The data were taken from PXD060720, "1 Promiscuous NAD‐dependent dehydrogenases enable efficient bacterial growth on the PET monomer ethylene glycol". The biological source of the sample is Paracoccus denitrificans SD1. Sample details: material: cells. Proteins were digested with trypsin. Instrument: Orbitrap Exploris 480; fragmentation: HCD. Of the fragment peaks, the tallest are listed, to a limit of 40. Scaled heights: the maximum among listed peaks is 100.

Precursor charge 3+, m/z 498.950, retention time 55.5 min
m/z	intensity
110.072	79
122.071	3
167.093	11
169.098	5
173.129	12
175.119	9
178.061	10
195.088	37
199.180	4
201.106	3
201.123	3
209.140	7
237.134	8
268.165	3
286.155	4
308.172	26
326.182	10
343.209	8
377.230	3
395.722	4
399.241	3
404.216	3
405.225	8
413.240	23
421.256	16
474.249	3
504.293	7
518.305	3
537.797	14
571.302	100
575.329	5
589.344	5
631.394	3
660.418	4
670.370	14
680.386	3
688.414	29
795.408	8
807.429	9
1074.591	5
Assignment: GHLIPAVHVPMPAR
ID confidence: 99%
Modified residues: none
Molecular formula: C68H111N21O15S
Theoretical neutral mass: 1493.8289 Da
Bond coverage: 11 of 13
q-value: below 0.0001
Taxon: Paracoccus denitrificans
Observed mass: 1493.828 Da
Residues whose order the peaks leave open: G1-H2, P12-A13
Peaks accounted for:
m/z 110.072: Imm-H
m/z 167.093: a2
m/z 169.098: PA internal
m/z 175.119: y1
m/z 195.088: b2
m/z 209.140: VH-CO internal
m/z 237.134: VH internal
m/z 268.165: PAV internal
m/z 286.155: y5 2+
m/z 308.172: b3
m/z 326.182: y3-NH3
m/z 343.209: y3
m/z 404.216: y7 2+
m/z 405.225: PAVH internal
m/z 413.240: b8 2+
m/z 421.256: b4
m/z 474.249: y4
m/z 504.293: PAVHV internal
m/z 518.305: b5
m/z 537.797: y10 2+
m/z 571.302: y5
m/z 589.344: b6
m/z 660.418: a7
m/z 670.370: y6
m/z 688.414: b7
m/z 807.429: y7
m/z 1074.591: y10